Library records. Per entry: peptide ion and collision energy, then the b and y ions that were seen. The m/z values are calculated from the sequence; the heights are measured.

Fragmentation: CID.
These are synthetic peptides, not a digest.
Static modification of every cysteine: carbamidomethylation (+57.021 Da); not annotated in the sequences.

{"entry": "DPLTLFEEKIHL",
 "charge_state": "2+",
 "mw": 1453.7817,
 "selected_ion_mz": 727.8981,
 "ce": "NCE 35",
 "mass": [269.161, 326.171, 382.245, 427.219, 458.250, 510.340, 514.792, 540.303, 565.316, 621.858, 639.382, 662.351, 670.385, 687.371, 768.425, 816.414, 915.493, 945.456, 1028.578, 1073.551, 1129.625, 1186.635, 1242.709],
 "y": [110, 60, 50, 90, 10, 80, 10, 60, 90, 80, 120, 230, 1000, 100, 130, 70, 400, 80, 210, 40, 170, 180, 20],
 "ion": ["y(2)", "b(3)", "y(3)", "b(4)", "y(7)++", "y(4)", "y(8)++", "b(5)", "y(9)++", "y(10)++", "y(5)", "b(11)++", "y(11)++", "b(6)", "y(6)", "b(7)", "y(7)", "b(8)", "y(8)", "b(9)", "y(9)", "b(10)", "y(10)"]}

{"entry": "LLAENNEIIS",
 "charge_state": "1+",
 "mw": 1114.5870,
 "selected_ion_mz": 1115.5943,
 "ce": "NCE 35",
 "mass": [541.298, 655.341, 784.384, 818.389, 889.426, 897.468, 1010.552],
 "y": [30, 40, 170, 20, 120, 480, 1000],
 "ion": ["b(5)", "b(6)", "b(7)", "y(7)", "y(8)", "b(8)", "b(9)"]}

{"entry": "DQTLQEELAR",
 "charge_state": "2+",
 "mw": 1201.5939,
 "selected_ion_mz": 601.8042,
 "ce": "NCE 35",
 "mass": [175.119, 244.093, 246.156, 345.140, 359.240, 373.196, 429.738, 458.225, 480.261, 488.283, 544.291, 586.283, 617.325, 715.326, 745.384, 844.368, 858.468, 957.452, 959.516, 1028.490],
 "y": [60, 400, 220, 230, 180, 20, 20, 190, 50, 270, 70, 160, 420, 90, 1000, 90, 410, 140, 820, 140],
 "ion": ["y(1)", "b(2)", "y(2)", "b(3)", "y(3)", "y(6)++", "y(7)++", "b(4)", "y(8)++", "y(4)", "y(9)++", "b(5)", "y(5)", "b(6)", "y(6)", "b(7)", "y(7)", "b(8)", "y(8)", "b(9)"]}

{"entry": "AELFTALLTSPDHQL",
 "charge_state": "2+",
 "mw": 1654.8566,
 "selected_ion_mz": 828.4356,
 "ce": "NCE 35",
 "mass": [314.171, 397.219, 461.239, 512.246, 562.287, 609.299, 633.324, 671.854, 696.331, 698.859, 728.396, 746.408, 762.888, 792.917, 797.379, 859.492, 910.463, 960.540, 1023.547, 1047.572, 1094.584, 1195.632, 1342.700, 1396.711],
 "y": [20, 40, 20, 20, 30, 810, 90, 20, 1000, 40, 160, 190, 100, 10, 620, 260, 330, 460, 210, 180, 110, 100, 30, 20],
 "ion": ["b(3)", "y(3)", "b(4)", "y(4)", "b(5)", "y(5)", "b(6)", "y(12)++", "y(6)", "b(13)++", "y(13)++", "b(7)", "b(14)++", "y(14)++", "y(7)", "b(8)", "y(8)", "b(9)", "y(9)", "b(10)", "y(10)", "y(11)", "y(12)", "b(13)"]}

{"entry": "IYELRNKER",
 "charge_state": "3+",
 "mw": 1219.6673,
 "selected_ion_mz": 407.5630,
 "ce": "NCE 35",
 "mass": [175.119, 216.632, 273.653, 304.162, 338.195, 351.704, 395.216, 432.257, 459.264, 472.767, 519.281, 523.785, 546.299, 554.299, 675.382, 789.425],
 "y": [756, 98, 415, 634, 73, 24, 585, 780, 73, 73, 122, 732, 1000, 73, 512, 195],
 "ion": ["y(1)", "y(3)++", "y(4)++", "y(2)", "b(5)++", "y(5)++", "b(6)++", "y(3)", "b(7)++", "y(7)++", "b(4)", "b(8)++", "y(4)", "y(8)++", "b(5)", "b(6)"]}

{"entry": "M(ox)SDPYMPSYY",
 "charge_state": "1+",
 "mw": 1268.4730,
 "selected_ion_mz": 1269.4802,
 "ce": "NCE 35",
 "mass": [529.229, 610.218, 660.270, 741.258, 838.311, 920.386, 925.343, 1035.413, 1088.406],
 "y": [290, 50, 180, 1000, 20, 310, 70, 60, 640],
 "ion": ["y(4)", "b(5)", "y(5)", "b(6)", "b(7)", "y(7)", "b(8)", "y(8)", "b(9)"]}

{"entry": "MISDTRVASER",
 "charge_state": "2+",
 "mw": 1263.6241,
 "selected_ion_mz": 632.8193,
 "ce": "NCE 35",
 "mass": [245.132, 304.162, 332.164, 359.204, 391.194, 409.728, 462.231, 467.241, 510.757, 561.299, 567.299, 704.340, 803.408, 874.445, 961.477, 1090.520],
 "y": [20, 10, 20, 10, 20, 1000, 50, 30, 40, 100, 20, 30, 10, 30, 30, 150],
 "ion": ["b(2)", "y(2)", "b(3)", "y(6)++", "y(3)", "y(7)++", "y(4)", "y(8)++", "y(9)++", "y(5)", "y(10)++", "b(6)", "b(7)", "b(8)", "b(9)", "b(10)"]}

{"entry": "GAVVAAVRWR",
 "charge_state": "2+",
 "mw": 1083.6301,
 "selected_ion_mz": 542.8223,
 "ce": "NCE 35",
 "mass": [175.119, 228.134, 327.203, 344.206, 361.198, 379.725, 398.240, 429.259, 455.767, 469.277, 478.793, 514.312, 517.299, 568.345, 616.368, 687.405, 724.446, 758.442, 857.510, 910.526, 956.579],
 "y": [441, 1000, 382, 294, 765, 441, 323, 735, 59, 471, 676, 441, 265, 118, 353, 559, 971, 941, 382, 824, 29],
 "ion": ["y(1)", "b(3)", "b(4)", "y(5)++", "y(2)", "y(6)++", "b(5)", "y(7)++", "b(9)++", "b(6)", "y(8)++", "y(9)++", "y(3)", "b(7)", "y(4)", "y(5)", "b(8)", "y(6)", "y(7)", "b(9)", "y(8)"]}

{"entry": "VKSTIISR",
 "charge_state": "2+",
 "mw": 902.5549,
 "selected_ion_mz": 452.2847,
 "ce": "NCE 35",
 "mass": [175.119, 228.171, 262.151, 315.203, 375.235, 402.751, 416.250, 488.319, 529.334, 589.367, 642.419, 676.399, 729.451],
 "y": [30, 210, 20, 30, 80, 190, 30, 50, 40, 140, 20, 1000, 20],
 "ion": ["y(1)", "b(2)", "y(2)", "b(3)", "y(3)", "y(7)++", "b(4)", "y(4)", "b(5)", "y(5)", "b(6)", "y(6)", "b(7)"]}

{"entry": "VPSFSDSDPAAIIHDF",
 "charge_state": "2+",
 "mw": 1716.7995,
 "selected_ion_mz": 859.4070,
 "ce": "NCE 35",
 "mass": [284.160, 418.172, 431.229, 518.261, 531.256, 633.288, 644.340, 715.377, 717.830, 719.354, 720.320, 776.868, 786.414, 809.873, 835.347, 883.467, 932.400, 998.494, 1003.437, 1074.474, 1085.526, 1187.558, 1200.553, 1287.585, 1300.642, 1434.654, 1521.686],
 "y": [20, 428, 41, 41, 306, 163, 286, 102, 41, 428, 143, 979, 122, 286, 796, 1000, 20, 143, 102, 224, 224, 326, 143, 265, 347, 82, 143],
 "ion": ["b(3)", "y(3)", "b(4)", "b(5)", "y(4)", "b(6)", "y(5)", "y(6)", "y(13)++", "b(14)++", "b(7)", "b(15)++", "y(7)", "y(15)++", "b(8)", "y(8)", "b(9)", "y(9)", "b(10)", "b(11)", "y(10)", "b(12)", "y(11)", "y(12)", "b(13)", "y(13)", "y(14)"]}

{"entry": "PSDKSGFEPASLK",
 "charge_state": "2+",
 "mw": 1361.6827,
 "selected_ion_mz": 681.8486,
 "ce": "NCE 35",
 "mass": [260.197, 300.119, 322.684, 347.229, 418.266, 428.214, 468.245, 508.738, 515.319, 532.293, 552.254, 572.267, 589.806, 608.796, 633.322, 644.361, 719.336, 791.430, 848.451, 935.483, 945.431, 1016.468, 1063.578, 1103.500, 1178.605, 1216.584, 1265.637],
 "y": [40, 140, 40, 70, 20, 250, 10, 20, 740, 220, 60, 50, 170, 110, 350, 140, 100, 130, 1000, 950, 20, 80, 160, 80, 70, 160, 30],
 "ion": ["y(2)", "b(3)", "y(6)++", "y(3)", "y(4)", "b(4)", "y(9)++", "b(10)++", "y(5)", "y(10)++", "b(11)++", "b(6)", "y(11)++", "b(12)++", "y(12)++", "y(6)", "b(7)", "y(7)", "y(8)", "y(9)", "b(9)", "b(10)", "y(10)", "b(11)", "y(11)", "b(12)", "y(12)"]}

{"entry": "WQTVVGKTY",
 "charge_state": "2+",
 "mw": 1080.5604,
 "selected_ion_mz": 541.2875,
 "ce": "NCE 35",
 "mass": [182.081, 283.129, 284.160, 315.145, 411.224, 416.193, 450.751, 468.245, 515.261, 567.314, 614.330, 666.382, 671.351, 767.430, 799.446, 895.488, 900.494],
 "y": [94, 172, 16, 531, 62, 94, 109, 328, 250, 328, 94, 234, 16, 1000, 172, 31, 156],
 "ion": ["y(1)", "y(2)", "y(5)++", "b(2)", "y(3)", "b(3)", "b(8)++", "y(4)", "b(4)", "y(5)", "b(5)", "y(6)", "b(6)", "y(7)", "b(7)", "y(8)", "b(8)"]}